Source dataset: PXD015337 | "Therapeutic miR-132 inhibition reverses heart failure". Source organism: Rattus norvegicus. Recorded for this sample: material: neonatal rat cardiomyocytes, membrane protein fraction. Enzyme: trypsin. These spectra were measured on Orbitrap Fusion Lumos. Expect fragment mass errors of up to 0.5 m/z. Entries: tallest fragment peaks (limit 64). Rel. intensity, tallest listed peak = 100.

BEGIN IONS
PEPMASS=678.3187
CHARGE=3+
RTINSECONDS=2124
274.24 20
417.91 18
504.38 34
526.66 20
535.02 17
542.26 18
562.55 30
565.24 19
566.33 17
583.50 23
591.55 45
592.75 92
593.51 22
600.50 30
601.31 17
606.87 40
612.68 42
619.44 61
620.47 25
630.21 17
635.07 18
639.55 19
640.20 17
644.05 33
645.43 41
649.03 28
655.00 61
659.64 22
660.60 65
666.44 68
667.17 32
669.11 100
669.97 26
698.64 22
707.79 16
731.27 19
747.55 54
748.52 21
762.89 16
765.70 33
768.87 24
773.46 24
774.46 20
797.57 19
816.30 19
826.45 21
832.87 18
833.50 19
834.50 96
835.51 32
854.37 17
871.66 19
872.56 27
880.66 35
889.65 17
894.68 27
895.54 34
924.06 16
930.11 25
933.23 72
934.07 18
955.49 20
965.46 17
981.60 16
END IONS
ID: APSIAVHSMSSMSQDTEVR
Match probability: 99%
PTMs: none
Theoretical neutral mass: 2031.9354 Da
Precursor error: -0.5 ppm
Taxon: Rattus norvegicus
Annotated peaks: 274.24 = y2 | 417.91 = y7^2 | 504.38 = y4 | 535.02 = b11^2 | 591.55 = b12-H2O^2 | 600.50 = b12^2 | 619.44 = y5 | 620.47 = y5 isotope | 635.07 = b13-H2O^2 | 644.05 = b13^2 | 655.00 = y18^3 | 747.55 = y6 | 748.52 = y6 isotope | 765.70 = b15^2 | 797.57 = y14^2 | 816.30 = b16^2 | 834.50 = y7 | 835.51 = y7 isotope | 871.66 = b17-H2O^2 | 880.66 = b17^2 | 889.65 = y16^2 | 894.68 = b9 | 930.11 = b18^2 | 933.23 = y17^2 | 965.46 = y8 | 981.60 = b10 or y18^2